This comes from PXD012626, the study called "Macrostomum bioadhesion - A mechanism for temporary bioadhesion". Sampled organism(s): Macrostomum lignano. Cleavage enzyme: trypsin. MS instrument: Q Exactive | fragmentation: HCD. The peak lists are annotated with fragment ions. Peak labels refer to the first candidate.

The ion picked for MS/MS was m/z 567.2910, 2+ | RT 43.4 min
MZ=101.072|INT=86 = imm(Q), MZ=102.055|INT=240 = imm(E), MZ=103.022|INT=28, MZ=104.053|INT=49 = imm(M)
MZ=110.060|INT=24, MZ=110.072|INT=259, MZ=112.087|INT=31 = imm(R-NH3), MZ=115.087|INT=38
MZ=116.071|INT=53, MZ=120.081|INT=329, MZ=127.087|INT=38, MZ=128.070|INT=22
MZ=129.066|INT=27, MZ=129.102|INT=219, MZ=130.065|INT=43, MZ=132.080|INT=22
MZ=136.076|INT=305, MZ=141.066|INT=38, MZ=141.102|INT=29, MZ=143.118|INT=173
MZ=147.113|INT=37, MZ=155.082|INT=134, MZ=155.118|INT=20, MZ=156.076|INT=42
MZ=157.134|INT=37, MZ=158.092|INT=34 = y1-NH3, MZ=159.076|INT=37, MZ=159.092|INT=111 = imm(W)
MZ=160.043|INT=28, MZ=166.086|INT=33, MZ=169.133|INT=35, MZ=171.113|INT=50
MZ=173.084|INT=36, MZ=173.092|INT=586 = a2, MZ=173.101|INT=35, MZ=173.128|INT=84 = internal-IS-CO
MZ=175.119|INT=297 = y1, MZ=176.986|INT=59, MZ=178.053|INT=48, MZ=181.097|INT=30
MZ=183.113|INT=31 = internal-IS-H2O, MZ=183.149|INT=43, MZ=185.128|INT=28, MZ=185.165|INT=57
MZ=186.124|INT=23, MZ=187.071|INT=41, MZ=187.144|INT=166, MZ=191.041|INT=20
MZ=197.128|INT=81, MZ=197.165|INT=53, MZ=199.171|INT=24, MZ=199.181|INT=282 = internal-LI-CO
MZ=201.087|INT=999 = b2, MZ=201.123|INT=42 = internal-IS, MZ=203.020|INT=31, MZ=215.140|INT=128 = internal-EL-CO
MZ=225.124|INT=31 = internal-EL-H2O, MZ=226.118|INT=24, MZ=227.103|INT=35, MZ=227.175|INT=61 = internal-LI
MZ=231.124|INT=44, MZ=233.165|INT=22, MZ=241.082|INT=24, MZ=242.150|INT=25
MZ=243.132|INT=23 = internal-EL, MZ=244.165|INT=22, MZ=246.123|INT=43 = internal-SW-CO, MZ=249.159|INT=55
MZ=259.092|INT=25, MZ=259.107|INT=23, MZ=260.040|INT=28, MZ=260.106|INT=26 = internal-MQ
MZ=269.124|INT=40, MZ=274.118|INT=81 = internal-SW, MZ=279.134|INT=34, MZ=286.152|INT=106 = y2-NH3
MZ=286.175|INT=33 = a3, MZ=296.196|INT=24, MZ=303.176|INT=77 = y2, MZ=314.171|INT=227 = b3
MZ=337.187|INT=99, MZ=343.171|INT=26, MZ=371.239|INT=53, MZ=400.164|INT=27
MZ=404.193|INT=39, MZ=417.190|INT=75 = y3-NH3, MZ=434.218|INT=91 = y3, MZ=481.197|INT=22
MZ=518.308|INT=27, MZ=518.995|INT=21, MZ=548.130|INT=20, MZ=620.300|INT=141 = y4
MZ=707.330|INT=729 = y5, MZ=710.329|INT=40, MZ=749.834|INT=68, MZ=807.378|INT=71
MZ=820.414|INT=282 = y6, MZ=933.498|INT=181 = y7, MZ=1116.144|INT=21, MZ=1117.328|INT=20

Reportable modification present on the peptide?
No, none to report.

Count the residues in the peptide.
The peptide has 9 residues.

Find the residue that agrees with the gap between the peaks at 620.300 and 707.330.
A gap of 87.030 fits serine (S), residue mass 87.032.

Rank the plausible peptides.
AELISWMQR
Confidence: 99%

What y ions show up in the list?
y1, y2, y3, y4, y5, y6 and y7.

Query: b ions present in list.
b2 and b3.

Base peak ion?
m/z 201.087: b2, the first 2 residues (AE), charge 1+.

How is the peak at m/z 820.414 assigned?
At m/z 820.414 the ion is y6, which denotes the last 6 residues (ISWMQR), charge 1+.